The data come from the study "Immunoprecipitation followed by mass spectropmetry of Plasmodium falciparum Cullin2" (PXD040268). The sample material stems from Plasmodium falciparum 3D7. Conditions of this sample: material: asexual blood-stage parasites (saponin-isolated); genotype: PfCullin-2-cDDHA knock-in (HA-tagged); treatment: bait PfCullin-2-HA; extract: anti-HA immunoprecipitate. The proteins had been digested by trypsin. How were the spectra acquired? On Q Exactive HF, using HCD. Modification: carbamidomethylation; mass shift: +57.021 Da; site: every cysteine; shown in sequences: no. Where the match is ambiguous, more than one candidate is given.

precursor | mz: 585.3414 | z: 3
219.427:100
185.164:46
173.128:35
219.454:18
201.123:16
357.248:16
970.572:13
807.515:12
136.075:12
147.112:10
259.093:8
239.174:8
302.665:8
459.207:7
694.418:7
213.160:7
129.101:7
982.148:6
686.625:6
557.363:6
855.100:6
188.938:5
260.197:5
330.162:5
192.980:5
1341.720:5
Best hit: IVSIEEIYLHSLPIK (firm)
Modified residues: none | Formula: C83H136N18O23 | Precursor error: -0.1 ppm | Cleavages seen: 9 of 14 | Protein match: Small ribosomal subunit protein uS5 (PF3D7_1447000, Q8IL02) | Residues: 56-70 | Neutral mass: 1753.002 Da | Order taken from the database: I1-V2, S3-I4, E5-I7, S11-L12
Ion assignments:
219.427:100 unknown
185.164:46 a_2
173.128:35 unknown
219.454:18 unknown
201.123:16 unknown
357.248:16 y_3
970.572:13 y_8
807.515:12 y_7
136.075:12 imm. Y
147.112:10 y_1
259.093:8 unknown
239.174:8 unknown
302.665:8 unknown
459.207:7 internal-SIEE
694.418:7 y_6
213.160:7 b_2
129.101:7 y_1-H2O
982.148:6 unknown
686.625:6 unknown
557.363:6 y_5
855.100:6 unknown
188.938:5 unknown
260.197:5 y_2
330.162:5 unknown
192.980:5 unknown
1341.720:5 y_11